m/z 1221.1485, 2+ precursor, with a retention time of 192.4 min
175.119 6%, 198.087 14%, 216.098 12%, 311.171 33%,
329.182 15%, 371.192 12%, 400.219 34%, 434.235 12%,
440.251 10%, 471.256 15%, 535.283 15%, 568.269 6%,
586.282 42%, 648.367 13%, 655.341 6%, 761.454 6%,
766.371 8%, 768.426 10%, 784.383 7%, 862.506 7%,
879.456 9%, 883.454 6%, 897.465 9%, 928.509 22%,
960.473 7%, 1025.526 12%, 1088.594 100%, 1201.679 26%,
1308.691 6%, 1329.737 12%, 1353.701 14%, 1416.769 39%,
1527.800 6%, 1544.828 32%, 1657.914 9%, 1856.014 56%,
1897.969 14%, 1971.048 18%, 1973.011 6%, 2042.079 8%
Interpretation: [Carbamidomethyl]-ASIAADPTLQSQLPETLLTSTAR - moderate, 70%
Precursor neutral mass: 2440.282 Da
Peaks accounted for: 1088.594 = y10 | 1856.014 = y17 | 586.282 = b6 | 1416.769 = y13 | 400.219 = b4 | 311.171 = b3-H2O | 1544.828 = y14 | 1201.679 = y11 | 928.509 = y17(2+) | 1971.048 = y18 | 471.256 = b5 | 329.182 = b3 | 535.283 = y5 | 198.087 = b2-H2O | 1353.701 = b13 | 648.367 = y6 | 1329.737 = y12 | 371.192 = internal-IAAD | 1025.526 = b10 | 434.235 = y4 | 216.098 = b2 | 440.251 = internal-PTLQ | 879.456 = b9-H2O | 897.465 = b9 | 1657.914 = y15 | 2042.079 = y19 | 766.371 = b8-H2O | 784.383 = b8 | 862.506 = y8 | 655.341 = internal-PTLQSQ | 568.269 = b6-H2O | 175.119 = y1 | 761.454 = y7 | 1527.800 = y14-NH3

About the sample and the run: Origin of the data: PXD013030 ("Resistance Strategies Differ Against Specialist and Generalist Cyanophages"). Sample conditions: organism: Synechococcus; treatment: cyanophage infection. The proteins had been digested by trypsin. For these measurements the instrument was Q Exactive and fragmentation was done by HCD.